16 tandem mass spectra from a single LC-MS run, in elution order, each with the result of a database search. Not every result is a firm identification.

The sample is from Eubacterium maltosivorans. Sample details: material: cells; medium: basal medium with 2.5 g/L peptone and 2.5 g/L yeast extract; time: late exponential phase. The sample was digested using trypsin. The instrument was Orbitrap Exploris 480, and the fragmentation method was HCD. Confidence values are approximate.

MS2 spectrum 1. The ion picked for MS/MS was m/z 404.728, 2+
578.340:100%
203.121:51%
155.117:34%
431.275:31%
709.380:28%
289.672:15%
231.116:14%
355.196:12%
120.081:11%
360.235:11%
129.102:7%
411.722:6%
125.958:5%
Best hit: VMFAGKR
Estimated probability: 99%
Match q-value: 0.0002
What each peak is:
578.340  y_5
203.121  a_2
431.275  y_4
709.380  y_6
289.672  y_5++
231.116  b_2
355.196  y_6++
120.081  imm(F)
360.235  y_3

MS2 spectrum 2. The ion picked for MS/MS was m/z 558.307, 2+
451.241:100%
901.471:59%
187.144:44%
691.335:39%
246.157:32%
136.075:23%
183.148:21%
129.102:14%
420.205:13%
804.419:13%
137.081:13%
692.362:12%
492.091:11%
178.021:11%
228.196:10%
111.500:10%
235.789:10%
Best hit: TLPISDKDAR
Estimated probability: 90%
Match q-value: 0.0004
What each peak is:
451.241  y_8++
901.471  y_8
187.144  a_2
691.335  y_6
246.157  y_2
804.419  y_7

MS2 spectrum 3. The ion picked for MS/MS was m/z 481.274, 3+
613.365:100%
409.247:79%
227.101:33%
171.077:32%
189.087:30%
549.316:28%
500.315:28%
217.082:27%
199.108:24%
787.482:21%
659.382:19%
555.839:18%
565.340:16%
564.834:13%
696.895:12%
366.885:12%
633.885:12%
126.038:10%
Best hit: TDPELVKENIRK
Estimated probability: 90%
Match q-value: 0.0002
What each peak is:
613.365  y_10++
409.247  y_10+++
227.101  internal PE
189.087  a_2
500.315  y_8++
217.082  b_2
199.108  internal PE-CO
787.482  y_6
659.382  y_5
555.839  y_9-H2O++
565.340  y_9++ isotope
564.834  y_9++

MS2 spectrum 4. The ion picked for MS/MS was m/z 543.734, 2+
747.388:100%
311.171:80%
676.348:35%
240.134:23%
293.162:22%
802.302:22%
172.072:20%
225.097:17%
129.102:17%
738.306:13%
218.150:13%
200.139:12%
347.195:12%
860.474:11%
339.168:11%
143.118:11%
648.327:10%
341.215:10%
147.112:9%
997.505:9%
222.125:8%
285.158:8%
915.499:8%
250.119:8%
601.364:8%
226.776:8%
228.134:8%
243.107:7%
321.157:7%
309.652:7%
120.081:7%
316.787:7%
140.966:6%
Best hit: NGIFEEM[+15.9949]CK
Estimated probability: 90%
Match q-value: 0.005
What each peak is:
802.302  y_6
172.072  b_2
129.102  y_1-H2O
738.306  y_6-CH4SO
147.112  y_1
285.158  b_3
250.119  y_2
120.081  imm(F)

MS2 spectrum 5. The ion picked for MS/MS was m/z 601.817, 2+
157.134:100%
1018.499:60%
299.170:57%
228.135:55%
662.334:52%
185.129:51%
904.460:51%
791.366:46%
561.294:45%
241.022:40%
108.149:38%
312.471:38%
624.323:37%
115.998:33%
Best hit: ALNLETGEEVK
Estimated probability: 99%
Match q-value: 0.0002
What each peak is:
157.134  a_2
1018.499  y_9
299.170  b_3
228.135  internal LN
662.334  y_6
185.129  b_2
904.460  y_8
791.366  y_7
561.294  y_5
624.323  b_6-H2O

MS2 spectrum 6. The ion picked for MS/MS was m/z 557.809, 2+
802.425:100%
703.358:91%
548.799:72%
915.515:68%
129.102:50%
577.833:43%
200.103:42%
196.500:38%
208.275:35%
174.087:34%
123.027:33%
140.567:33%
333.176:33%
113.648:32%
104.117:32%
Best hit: QAIVQEIADK
Estimated probability: 90%
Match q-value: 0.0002
What each peak is:
802.425  y_7
703.358  y_6
548.799  prec-H2O++
915.515  y_8
129.102  y_1-H2O
200.103  b_2
333.176  y_3

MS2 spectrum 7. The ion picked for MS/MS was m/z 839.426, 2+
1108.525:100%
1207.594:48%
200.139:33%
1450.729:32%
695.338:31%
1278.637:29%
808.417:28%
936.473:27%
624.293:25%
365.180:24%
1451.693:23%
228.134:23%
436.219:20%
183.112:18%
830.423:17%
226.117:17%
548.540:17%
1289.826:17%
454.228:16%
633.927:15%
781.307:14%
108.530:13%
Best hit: QVATAVGDGAIAGYGAEK
Estimated probability: 90%
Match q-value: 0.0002
What each peak is:
1108.525  y_12
1207.594  y_13
200.139  a_2
1450.729  y_16
695.338  y_7
1278.637  y_14
808.417  y_8
936.473  y_10
624.293  y_6
228.134  b_2
830.423  prec-H2O++
454.228  b_5-NH3

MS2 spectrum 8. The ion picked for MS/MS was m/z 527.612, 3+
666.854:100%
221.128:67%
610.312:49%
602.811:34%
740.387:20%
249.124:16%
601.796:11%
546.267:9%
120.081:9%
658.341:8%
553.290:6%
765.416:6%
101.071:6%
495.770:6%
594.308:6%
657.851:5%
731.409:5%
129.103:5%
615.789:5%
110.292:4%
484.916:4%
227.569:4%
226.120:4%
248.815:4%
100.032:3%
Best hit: TFLNMSRDELARK
Estimated probability: 75%
Runners-up: TFLNMSREDLARK, probability 10%
What each peak is, assuming the first:
666.854  y_11++
221.128  a_2
610.312  y_10++
740.387  y_12++
249.124  b_2
601.796  y_10-NH3++
120.081  imm(F)
658.341  y_11-NH3++
553.290  y_9++
657.851  y_11-H2O++
731.409  y_6
129.103  y_1-H2O

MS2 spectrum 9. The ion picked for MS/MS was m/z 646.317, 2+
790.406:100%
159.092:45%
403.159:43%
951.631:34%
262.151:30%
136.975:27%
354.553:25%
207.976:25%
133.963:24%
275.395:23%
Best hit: TDWVTGAAIDSR
Estimated probability: 90%
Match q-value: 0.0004
What each peak is:
790.406  y_8
159.092  imm(W)
403.159  b_3
262.151  y_2

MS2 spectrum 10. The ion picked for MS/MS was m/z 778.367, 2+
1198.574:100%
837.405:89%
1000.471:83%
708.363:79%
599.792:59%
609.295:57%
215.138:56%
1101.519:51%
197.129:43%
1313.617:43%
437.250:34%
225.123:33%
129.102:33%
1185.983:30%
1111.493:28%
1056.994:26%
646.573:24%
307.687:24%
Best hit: EIDPTYEVGDVYR
Estimated probability: 99%
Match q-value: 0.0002
What each peak is:
1198.574  y_10
837.405  y_7
1000.471  y_8
708.363  y_6
599.792  y_10++
609.295  y_5
215.138  a_2
1101.519  y_9
1313.617  y_11
437.250  y_3
225.123  b_2-H2O

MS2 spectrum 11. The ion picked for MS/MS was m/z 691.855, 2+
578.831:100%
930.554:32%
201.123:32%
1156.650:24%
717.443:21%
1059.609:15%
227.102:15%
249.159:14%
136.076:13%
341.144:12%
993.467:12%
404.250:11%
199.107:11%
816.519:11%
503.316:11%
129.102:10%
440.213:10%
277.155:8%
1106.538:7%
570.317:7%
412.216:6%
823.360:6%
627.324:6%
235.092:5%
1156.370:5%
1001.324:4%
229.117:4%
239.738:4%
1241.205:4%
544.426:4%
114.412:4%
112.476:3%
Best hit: YLLGLDNGGTMTK
Estimated probability: 90%
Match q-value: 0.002
What each peak is:
249.159  a_2
136.076  imm(Y)
993.467  y_10
129.102  y_1-H2O
277.155  b_2
1106.538  y_11
823.360  y_8

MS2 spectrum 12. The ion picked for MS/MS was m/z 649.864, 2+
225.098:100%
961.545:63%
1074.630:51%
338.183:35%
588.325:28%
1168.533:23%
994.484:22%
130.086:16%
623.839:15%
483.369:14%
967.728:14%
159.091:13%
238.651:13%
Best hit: SHLFEQVGLIR
Estimated probability: 60%
What each peak is:
225.098  b_2
961.545  y_8
1074.630  y_9
338.183  b_3
994.484  b_9-NH3

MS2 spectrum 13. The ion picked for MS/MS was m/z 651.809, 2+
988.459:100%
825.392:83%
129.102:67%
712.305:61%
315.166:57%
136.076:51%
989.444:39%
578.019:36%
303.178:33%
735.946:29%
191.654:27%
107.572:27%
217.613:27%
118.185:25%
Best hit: NSLYLYMDGAR
Estimated probability: 90%
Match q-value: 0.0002
What each peak is:
988.459  y_8
825.392  y_7
712.305  y_6
315.166  b_3
136.076  imm(Y)
303.178  y_3

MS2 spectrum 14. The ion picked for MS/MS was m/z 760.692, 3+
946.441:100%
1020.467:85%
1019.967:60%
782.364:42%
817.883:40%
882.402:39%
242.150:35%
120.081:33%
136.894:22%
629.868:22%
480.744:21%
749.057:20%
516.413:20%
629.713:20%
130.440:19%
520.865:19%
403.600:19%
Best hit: AGIFGAEAWSEEMRQDIQNK
Estimated probability: 90%
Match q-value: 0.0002
What each peak is:
946.441  b_17++
1020.467  y_17++ isotope
1019.967  y_17++
782.364  y_12++
817.883  y_13++
882.402  y_14++
242.150  b_3
120.081  imm(F)

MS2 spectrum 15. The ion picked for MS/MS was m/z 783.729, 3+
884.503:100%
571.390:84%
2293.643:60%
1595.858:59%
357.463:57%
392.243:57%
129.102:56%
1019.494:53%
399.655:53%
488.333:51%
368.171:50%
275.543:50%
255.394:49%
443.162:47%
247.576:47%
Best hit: LLDENYTVADAMETPDAILVR
Estimated probability: 60%
What each peak is:
884.503  y_8
571.390  y_5
392.243  y_7++
1019.494  b_9

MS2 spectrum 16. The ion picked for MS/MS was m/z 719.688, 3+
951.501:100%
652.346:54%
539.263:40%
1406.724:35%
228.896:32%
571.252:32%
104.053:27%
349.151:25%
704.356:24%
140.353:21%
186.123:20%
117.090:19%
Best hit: ASIYNAMPMAGVDALINFMK
Estimated probability: 60%
What each peak is:
951.501  y_8
652.346  y_5
539.263  y_4
1406.724  y_13
571.252  internal PMAGVD
104.053  imm(M)
349.151  internal YNA